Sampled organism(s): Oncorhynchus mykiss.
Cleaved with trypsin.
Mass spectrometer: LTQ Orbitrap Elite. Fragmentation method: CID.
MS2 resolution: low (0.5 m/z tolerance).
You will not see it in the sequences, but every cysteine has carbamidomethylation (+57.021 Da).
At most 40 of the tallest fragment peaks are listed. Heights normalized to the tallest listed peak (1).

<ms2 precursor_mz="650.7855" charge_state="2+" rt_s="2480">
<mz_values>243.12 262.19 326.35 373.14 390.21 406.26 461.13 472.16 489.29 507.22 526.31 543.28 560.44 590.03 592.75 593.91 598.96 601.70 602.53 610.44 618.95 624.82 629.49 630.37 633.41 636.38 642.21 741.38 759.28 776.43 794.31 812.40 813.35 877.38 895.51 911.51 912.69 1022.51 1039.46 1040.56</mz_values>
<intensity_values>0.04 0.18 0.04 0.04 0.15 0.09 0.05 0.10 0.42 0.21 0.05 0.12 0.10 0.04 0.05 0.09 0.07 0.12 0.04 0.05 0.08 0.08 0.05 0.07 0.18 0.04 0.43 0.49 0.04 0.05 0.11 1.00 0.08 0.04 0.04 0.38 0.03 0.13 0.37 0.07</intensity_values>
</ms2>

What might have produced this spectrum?
NM(+15.99)QVASFTYSH, confident

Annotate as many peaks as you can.
mz,ion
243.12,y2
406.26,y3
507.22,y4
741.38,y6
812.40,y7
911.51,y8
1039.46,y9
593.91,y10(2+)
262.19,b2
390.21,b3
489.29,b4
560.44,b5
794.31,b7
895.51,b8
636.38,y5-18
1022.51,y9-17
373.14,b3-17
472.16,b4-17
543.28,b5-17
630.37,b6-17
776.43,b7-18
877.38,b8-18
642.21,parent-18(2+)
813.35,y7 M+1
912.69,y8 M+1

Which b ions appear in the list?
b2, b3, b4, b5, b7 and b8.

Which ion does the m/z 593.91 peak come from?
m/z 593.91 is labelled y10(2+), which refers to the last 10 residues (MQVASFTYSH), charge 2+.

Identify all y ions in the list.
y2, y3, y4, y6, y7, y8, y9 and y10.

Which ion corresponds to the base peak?
m/z: 812.40 | Ion: y7 | Description: the last 7 residues (ASFTYSH), charge 1+